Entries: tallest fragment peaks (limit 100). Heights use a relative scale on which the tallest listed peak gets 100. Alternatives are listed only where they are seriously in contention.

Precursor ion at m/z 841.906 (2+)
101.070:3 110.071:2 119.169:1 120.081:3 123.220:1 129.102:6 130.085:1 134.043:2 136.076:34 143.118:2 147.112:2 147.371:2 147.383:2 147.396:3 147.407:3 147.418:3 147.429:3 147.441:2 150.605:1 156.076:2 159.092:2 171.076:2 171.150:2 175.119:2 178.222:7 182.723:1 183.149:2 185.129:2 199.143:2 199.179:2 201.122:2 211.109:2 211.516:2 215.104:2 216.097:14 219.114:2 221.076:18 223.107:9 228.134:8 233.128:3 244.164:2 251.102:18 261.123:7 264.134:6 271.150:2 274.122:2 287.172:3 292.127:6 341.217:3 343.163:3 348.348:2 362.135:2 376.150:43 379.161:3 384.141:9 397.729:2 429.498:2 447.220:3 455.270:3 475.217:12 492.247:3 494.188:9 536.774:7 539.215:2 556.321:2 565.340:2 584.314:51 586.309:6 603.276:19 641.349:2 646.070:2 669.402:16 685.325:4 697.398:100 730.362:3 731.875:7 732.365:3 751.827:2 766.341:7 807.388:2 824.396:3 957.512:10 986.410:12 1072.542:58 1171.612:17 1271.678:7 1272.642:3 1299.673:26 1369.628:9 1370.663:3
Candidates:
1. NRLAEIPYDVQYSD | firm, 99%
Molecular formula: C74H111N19O26 | Bonds covered: 11 of 13 | Order not shown by the fragments: N1-R2, L3-A4
Fragment ions: 134.043 y1 | 221.076 y2 | 384.141 y3 | 986.410 y8 | 271.150 b2 | 455.270 b4 | 584.314 b5 | 697.398 b6 | 397.729 b7^2 | 957.512 b8 | 1072.542 b9 | 536.774 b9^2 | 1171.612 b10 | 586.309 b10^2 | 1299.673 b11 | 731.875 b12^2 | 494.188 y4-18 | 556.321 a5 | 669.402 a6 | 1271.678 a11 | 185.129 int. LA | 215.104 int. DV | 223.107 int. YS-28 | 228.134 int. VQ | 233.128 int. PY-28 | 251.102 int. YS | 261.123 int. PY | 264.134 int. QY-28 | 292.127 int. QY | 343.163 int. DVQ | 376.150 int. PYD | 379.161 int. QYS | 475.217 int. PYDV | 603.276 int. PYDVQ | 766.341 int. PYDVQY | 101.070 imm(Q) | 136.076 imm(Y) | 732.365 b12^2 M+1

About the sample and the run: The sample: run type: standard; material: synthetic tryptic peptide pool. Recorded with HCD fragmentation (instrument: Orbitrap Fusion ETD). No biological sample was used; the peptides were synthesised.